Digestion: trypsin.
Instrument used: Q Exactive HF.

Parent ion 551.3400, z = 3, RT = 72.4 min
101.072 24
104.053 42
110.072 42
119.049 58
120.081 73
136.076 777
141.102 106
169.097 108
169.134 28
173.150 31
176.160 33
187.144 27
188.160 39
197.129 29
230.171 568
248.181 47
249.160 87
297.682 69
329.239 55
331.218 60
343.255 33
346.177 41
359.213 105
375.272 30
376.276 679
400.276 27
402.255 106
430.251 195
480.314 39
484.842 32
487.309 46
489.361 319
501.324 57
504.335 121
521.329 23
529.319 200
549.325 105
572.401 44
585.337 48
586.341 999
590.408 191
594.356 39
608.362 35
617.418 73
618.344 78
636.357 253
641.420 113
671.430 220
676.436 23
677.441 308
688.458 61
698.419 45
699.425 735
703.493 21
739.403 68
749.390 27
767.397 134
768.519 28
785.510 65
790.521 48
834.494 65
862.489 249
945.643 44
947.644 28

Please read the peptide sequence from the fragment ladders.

The precursor, m/z 551.3400 with charge state 3+, has neutral mass 1650.998 Da.

Reading the y ions from the C-terminus, with water plus a proton (19.018) as the start:
y1 376.276: +357.258 = K(+229.16)
y2 489.361: +113.085 = L/I
y3 590.408: +101.047 = T
y4 677.441: +87.033 = S
y5 790.521: +113.080 = L/I
Step from the last y ion to MH+: 861.48 = an unassigned stretch

b ladder from the N-terminus, baseline proton = 1.007:
b1 359.213: +358.206 = E with the terminal +229.16
b2 430.251: +71.038 = A
b3 529.319: +99.068 = V
b4 586.341: +57.022 = G
b5 699.425: +113.084 = L/I
b6 862.489: +163.064 = Y

Assigned peptide [+229.1629]-EAVGIYISTLK[+229.1629], theoretical mass 1650.996 Da. The steps do not tell L from I, so the letters chosen there are not shown by the ladders.

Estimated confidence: confident
Marked peaks:
ion	m/z
immonium Y	136.08
intact tag	230.17
a1+	331.22
b1+	359.21
y1+	376.28
a2+	402.26
b2+	430.25
y2+	489.36
a3+	501.32
b3+	529.32
y3-H2O+	572.40
b4+	586.34
y3+	590.41
a5+	671.43
y4+	677.44
b5+	699.43
y5+	790.52
a6+	834.49
b6+	862.49